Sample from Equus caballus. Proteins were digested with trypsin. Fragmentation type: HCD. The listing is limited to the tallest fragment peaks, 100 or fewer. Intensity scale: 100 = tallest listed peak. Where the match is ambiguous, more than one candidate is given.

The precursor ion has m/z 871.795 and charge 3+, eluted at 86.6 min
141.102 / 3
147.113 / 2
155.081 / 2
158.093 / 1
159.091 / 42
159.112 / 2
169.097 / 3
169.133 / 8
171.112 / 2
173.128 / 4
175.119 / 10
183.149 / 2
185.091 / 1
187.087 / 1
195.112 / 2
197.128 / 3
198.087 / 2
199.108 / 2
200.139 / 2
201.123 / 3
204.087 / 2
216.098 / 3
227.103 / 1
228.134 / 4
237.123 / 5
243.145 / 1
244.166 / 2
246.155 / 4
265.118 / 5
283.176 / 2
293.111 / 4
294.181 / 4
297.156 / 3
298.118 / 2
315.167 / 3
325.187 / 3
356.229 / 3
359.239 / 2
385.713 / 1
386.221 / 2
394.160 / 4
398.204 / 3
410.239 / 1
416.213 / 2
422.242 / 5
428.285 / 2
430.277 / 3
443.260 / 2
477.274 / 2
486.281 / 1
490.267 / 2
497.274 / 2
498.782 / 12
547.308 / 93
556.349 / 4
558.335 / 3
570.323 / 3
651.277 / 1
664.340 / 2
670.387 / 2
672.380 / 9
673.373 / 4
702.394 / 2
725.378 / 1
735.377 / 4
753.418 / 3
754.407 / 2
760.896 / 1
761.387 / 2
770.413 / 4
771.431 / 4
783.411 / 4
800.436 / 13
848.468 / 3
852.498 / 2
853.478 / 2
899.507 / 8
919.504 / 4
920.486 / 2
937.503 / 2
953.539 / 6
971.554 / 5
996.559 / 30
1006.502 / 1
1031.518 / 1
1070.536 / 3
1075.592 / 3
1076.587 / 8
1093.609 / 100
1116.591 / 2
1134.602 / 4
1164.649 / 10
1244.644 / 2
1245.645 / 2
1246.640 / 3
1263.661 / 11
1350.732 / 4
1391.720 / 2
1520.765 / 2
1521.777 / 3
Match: KNISINTVTYEWAPPVQNQALAR
Estimated probability: 99%
Lower-ranked matches: none close
PTMs: none | Intensity explained: 87% | Backbone bonds with an ion: 20 of 22 | Protein match: Testin (TES, Q2QLB2) | Species: Equus caballus | Measured neutral mass: 2612.363 Da | Residues whose order the peaks leave open: K1-N2, V8-T9
Peak labels: 175.119 y1, 246.155 y2, 359.239 y3, 430.277 y4, 558.335 y5, 672.380 y6, 800.436 y7, 899.507 y8, 996.559 y9, 498.782 y9++, 1093.609 y10, 547.308 y10++, 1164.649 y11, 1350.732 y12, 243.145 b2, 356.229 b3, 443.260 b4, 556.349 b5, 670.387 b6, 771.431 b7, 386.221 b7++, 971.554 b9, 486.281 b9++, 1134.602 b10, 1263.661 b11, 725.378 b12++, 1520.765 b13, 760.896 b13++, 158.093 y1-NH3, 783.411 y7-NH3, 490.267 y9-NH3++, 1076.587 y10-NH3, 753.418 b7-H2O, 754.407 b7-NH3, 852.498 b8-H2O, 853.478 b8-NH3, 953.539 b9-H2O, 477.274 b9-H2O++, 1116.591 b10-H2O, 1245.645 b11-H2O, 1246.640 b11-NH3, 141.102 int(AP-CO), 169.097 int(AP), 169.133 int(PV-CO), 173.128 int(IS-CO), 195.112 int(PP), 197.128 int(PV), 198.087 int(NT-H2O), 200.139 int(NI-CO), 201.123 int(IS), 216.098 int(NT), 228.134 int(NI), 237.123 int(TY-CO), 265.118 int(TY), 293.111 int(YE), 294.181 int(PPV), 297.156 int(NIS-H2O), 315.167 int(NIS), 325.187 int(PVQ), 394.160 int(TYE), 416.213 int(SINT), 422.242 int(PPVQ), 664.340 int(PPVQNQ), 159.091 W immonium, 1521.777 b13 isotope